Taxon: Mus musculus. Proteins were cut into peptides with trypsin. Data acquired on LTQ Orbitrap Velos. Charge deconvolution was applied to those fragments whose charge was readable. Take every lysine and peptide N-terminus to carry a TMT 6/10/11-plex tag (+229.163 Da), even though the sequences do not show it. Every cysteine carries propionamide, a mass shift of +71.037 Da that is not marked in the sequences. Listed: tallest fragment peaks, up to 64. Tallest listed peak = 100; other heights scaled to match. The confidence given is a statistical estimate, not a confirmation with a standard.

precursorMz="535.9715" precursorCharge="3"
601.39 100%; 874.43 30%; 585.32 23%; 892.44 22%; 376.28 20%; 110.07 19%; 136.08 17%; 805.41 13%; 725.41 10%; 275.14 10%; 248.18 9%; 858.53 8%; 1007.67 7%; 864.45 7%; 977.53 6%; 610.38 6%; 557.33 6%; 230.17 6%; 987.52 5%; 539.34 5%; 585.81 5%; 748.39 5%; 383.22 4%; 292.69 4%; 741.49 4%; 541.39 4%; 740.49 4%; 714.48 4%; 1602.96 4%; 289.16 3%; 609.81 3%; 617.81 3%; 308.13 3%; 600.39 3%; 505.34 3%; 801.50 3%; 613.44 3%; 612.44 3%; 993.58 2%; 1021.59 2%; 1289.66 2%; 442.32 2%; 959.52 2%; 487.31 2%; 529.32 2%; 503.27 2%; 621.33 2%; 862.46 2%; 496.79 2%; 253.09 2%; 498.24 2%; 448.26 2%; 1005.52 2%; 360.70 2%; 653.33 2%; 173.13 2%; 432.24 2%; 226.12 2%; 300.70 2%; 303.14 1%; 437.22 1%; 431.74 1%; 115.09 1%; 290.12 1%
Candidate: TTH[Oxidation]YGSLPQK
Chance of being right: 0.45
Runners-up: something else 0.55
Neutral mass: 1604.893 Da
Peak assignments:
601.39 100% "y3"; 874.43 30% "b6-H2O"; 585.32 23% "b3"; 892.44 22% "b6"; 376.28 20% "y1"; 110.07 19% "Imm-H"; 136.08 17% "Imm-Y"; 805.41 13% "b5"; 725.41 10% "n/a"; 275.14 10% "n/a"; 248.18 9% "n/a"; 858.53 8% "y6"; 1007.67 7% "n/a"; 864.45 7% "a6"; 977.53 6% "a7"; 610.38 6% "n/a"; 557.33 6% "a3"; 230.17 6% "tag ion"; 987.52 5% "b7-H2O"; 539.34 5% "n/a"; 585.81 5% "n/a"; 748.39 5% "b4"; 383.22 4% "n/a"; 292.69 4% "y3-NH3 2+"; 741.49 4% "n/a"; 541.39 4% "n/a"; 740.49 4% "n/a"; 714.48 4% "y4"; 1602.96 4% "n/a"; 289.16 3% "n/a"; 609.81 3% "n/a"; 617.81 3% "n/a"; 308.13 3% "int(YGS)"; 600.39 3% "n/a"; 505.34 3% "n/a"; 801.50 3% "y5"; 613.44 3% "n/a"; 612.44 3% "n/a"; 993.58 2% "n/a"; 1021.59 2% "y7"; 1289.66 2% "n/a"; 442.32 2% "n/a"; 959.52 2% "n/a"; 487.31 2% "y2-NH3"; 529.32 2% "n/a"; 503.27 2% "b7 2+"; 621.33 2% "n/a"; 862.46 2% "n/a"; 496.79 2% "n/a"; 253.09 2% "n/a"; 498.24 2% "n/a"; 448.26 2% "n/a"; 1005.52 2% "b7"; 360.70 2% "n/a"; 653.33 2% "n/a"; 173.13 2% "n/a"; 432.24 2% "n/a"; 226.12 2% "int(PQ)"; 300.70 2% "n/a"; 303.14 1% "n/a"; 437.22 1% "n/a"; 431.74 1% "n/a"; 115.09 1% "n/a"; 290.12 1% "int(YGS-H2O)"